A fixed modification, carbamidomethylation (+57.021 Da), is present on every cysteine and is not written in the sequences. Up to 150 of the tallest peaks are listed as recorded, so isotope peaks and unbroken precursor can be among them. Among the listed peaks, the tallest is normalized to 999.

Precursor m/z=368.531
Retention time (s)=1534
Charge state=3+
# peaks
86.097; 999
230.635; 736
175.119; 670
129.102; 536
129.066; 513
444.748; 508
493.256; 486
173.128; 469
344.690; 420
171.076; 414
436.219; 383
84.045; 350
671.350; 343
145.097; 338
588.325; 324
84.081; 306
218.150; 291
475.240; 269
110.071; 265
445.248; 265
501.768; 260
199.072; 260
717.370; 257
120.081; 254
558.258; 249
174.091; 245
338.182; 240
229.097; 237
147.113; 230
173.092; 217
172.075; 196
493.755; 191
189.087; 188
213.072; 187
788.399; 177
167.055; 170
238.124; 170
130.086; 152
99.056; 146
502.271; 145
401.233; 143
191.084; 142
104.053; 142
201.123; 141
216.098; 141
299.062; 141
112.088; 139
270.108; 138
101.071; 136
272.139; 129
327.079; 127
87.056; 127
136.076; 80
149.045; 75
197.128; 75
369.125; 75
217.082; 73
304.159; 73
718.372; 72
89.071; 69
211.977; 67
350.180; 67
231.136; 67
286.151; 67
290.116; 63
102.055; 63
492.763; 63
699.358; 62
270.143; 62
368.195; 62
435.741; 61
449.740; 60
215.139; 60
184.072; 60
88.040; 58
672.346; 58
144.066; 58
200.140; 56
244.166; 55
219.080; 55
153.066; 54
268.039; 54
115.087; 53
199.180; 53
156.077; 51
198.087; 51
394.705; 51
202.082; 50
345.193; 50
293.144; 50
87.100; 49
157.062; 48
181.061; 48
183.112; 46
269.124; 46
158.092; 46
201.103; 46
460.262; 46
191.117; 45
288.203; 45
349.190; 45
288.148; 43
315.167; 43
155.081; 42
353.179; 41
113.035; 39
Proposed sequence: TNSILDRER
Confidence: very strong
Other contenders: nothing close
Matched intensity: 41%
Bonds covered: 8 of 8
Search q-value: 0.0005
Precursor neutral mass: 1102.571 Da
Order taken from the database: none
Ion assignments: y1+ (175.119) | y2+ (304.159) | y3+ (460.262) | y3++ (230.635) | y4++ (288.148) | y5++ (344.690) | y6++ (401.233) | y7++ (444.748) | y8++ (501.768) | b2+ (216.098) | y1-NH3+ (158.092) | y2-H2O+ (286.151) | y4-NH3+ (558.258) | y5-NH3+ (671.350) | y7-H2O++ (435.741) | y8-H2O++ (492.763) | y8-NH3++ (493.256) | b2-H2O+ (198.087) | b2-NH3+ (199.072) | internal NSI (315.167) | immonium E-H2O (84.045) | immonium L/I (86.097) | immonium N (87.056) | immonium D (88.040) | immonium E (102.055) | immonium R-NH3 (112.088) | immonium L/I isotope (87.100) | y3++ isotope (231.136) | y5++ isotope (345.193) | y7++ isotope (445.248) | y8-NH3++ isotope (493.755) | y8++ isotope (502.271)

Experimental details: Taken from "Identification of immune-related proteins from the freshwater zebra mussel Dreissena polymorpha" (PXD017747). The sample was sourced from Dreissena polymorpha. enzyme=trypsin. What were the spectra measured on? Q Exactive HF.